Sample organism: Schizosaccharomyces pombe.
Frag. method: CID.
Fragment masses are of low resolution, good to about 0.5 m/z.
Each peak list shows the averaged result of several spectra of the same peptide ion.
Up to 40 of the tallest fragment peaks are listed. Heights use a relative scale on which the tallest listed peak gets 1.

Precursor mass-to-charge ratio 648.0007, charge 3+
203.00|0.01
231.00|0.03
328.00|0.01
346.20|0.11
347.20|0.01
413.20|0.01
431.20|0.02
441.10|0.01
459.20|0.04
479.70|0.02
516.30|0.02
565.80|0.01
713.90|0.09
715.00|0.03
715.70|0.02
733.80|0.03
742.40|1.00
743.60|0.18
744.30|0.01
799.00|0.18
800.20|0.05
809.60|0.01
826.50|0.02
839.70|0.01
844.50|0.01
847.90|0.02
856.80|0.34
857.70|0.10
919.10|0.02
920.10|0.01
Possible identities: {"DDDLGEVIQLQGDQRIK": "very strong"}
Calculated monoisotopic mass: 1940.9803 Da; Share of listed intensity explained: 74%; Bond coverage: 4 of 16; Organism: Schizosaccharomyces pombe; Order not shown by the fragments: E6-K17
Fragment matches: 231.00 is b2, 346.20 is b3, 431.20 is a4, 459.20 is b4, 713.90 is y12²⁺, 742.40 is y13²⁺, 799.00 is y14²⁺, 856.80 is y15²⁺